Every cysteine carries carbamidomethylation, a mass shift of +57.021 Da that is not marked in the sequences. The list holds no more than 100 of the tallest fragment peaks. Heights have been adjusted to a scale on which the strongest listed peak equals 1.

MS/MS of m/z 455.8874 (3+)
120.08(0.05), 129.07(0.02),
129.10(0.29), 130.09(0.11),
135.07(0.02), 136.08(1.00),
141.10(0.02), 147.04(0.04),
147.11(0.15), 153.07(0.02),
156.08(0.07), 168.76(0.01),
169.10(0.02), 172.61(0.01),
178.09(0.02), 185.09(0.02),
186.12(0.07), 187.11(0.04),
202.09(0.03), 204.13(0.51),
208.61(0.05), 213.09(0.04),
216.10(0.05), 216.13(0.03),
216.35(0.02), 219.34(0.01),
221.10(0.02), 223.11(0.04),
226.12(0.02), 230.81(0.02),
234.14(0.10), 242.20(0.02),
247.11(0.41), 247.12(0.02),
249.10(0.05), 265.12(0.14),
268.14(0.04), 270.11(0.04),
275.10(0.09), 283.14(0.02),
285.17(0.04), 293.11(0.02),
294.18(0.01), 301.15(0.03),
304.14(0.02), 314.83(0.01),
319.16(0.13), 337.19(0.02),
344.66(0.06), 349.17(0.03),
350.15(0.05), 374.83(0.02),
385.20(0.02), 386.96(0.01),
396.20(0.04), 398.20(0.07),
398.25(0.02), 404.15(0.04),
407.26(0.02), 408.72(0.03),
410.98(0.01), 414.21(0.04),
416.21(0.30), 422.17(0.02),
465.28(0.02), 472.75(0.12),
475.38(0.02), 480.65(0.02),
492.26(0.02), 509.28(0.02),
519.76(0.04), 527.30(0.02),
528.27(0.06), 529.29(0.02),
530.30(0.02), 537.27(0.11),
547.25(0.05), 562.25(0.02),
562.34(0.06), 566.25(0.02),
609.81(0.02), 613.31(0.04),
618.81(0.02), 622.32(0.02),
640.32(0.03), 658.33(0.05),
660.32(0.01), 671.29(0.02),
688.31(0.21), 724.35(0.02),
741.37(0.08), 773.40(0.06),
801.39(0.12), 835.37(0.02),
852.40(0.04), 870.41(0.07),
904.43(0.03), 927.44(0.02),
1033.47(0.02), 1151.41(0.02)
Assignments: y_1-H2O = 129.10, y_1-NH3 = 130.09, immonium Y = 136.08, y_1 = 147.11, internal PD-CO = 185.09, y_2-H2O = 186.12, y_2-NH3 = 187.11, y_2 = 204.13, y_4++ = 208.61, internal PD = 213.09, a_2 = 265.12, internal PDG = 270.11, b_2-H2O = 275.10, internal QR = 285.17, b_2 = 293.11, y_3-H2O = 301.15, y_3 = 319.16, b_5-H2O++ = 344.66, internal EQR-H2O = 396.20, y_4-H2O = 398.20, internal QRL = 398.25, b_3-H2O = 404.15, y_7++ = 408.72, internal EQR = 414.21, y_4 = 416.21, y_8++ = 472.75, internal EQRL = 527.30, y_9-H2O++ = 528.27, internal QRLM = 529.29, y_9++ = 537.27, y_5 = 547.25, y_10++ = 618.81, b_5-H2O = 688.31, b_6-H2O = 801.39
Assignment: EYEQRLMPDGK (near certain)
Modified residues: none | Elemental formula: C58H92N16O20S | Calculated mass: 1364.6395 Da | Intensity explained: 65% | Backbone bonds with an ion: 9 of 10 | From protein: Rho GTPase-activating protein 190 isoform X1 (LOC113498072, A0A7E5VZJ4) | Residues: 142-152

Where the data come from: Sample organism: Trichoplusia ni. Conditions of this sample: strain: High Five cells; material: purified recombinant human UBR4/KCMF1/CALM1 complex with copurified insect proteins; extract: HisTrap affinity and size-exclusion purification. The proteins were cleaved with trypsin. Note that the data were acquired on Orbitrap Exploris 480 with HCD fragmentation.